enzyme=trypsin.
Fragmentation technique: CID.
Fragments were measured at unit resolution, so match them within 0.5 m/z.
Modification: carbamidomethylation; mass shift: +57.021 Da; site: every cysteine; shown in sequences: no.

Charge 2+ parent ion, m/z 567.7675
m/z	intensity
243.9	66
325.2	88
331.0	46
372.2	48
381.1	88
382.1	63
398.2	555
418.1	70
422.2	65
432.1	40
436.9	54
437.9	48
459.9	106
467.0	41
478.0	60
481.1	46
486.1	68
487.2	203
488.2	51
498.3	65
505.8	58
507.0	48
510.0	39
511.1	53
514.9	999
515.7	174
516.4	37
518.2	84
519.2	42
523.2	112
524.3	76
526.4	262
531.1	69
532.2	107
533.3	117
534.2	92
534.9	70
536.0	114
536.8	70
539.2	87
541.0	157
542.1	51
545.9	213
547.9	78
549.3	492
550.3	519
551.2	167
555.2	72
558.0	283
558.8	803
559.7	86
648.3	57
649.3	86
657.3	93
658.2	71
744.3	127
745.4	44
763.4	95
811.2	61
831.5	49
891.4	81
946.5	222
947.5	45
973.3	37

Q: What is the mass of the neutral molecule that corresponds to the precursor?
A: 1133.520 Da, obtained as 2 × (m/z − 1.00728).

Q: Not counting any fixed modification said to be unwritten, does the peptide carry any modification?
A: Modifications to report: none.

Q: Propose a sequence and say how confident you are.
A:
- STDSSGIDQPK (prob. 99%)

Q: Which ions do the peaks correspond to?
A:
372.2 → y(3)
487.2 → y(4)
488.2 → y(4) iso1
558.8 → parent-H2O²⁺
648.3 → b(7)
657.3 → y(6)
744.3 → y(7)
763.4 → b(8)
831.5 → y(8)
891.4 → b(9)
946.5 → y(9)
947.5 → y(9) iso1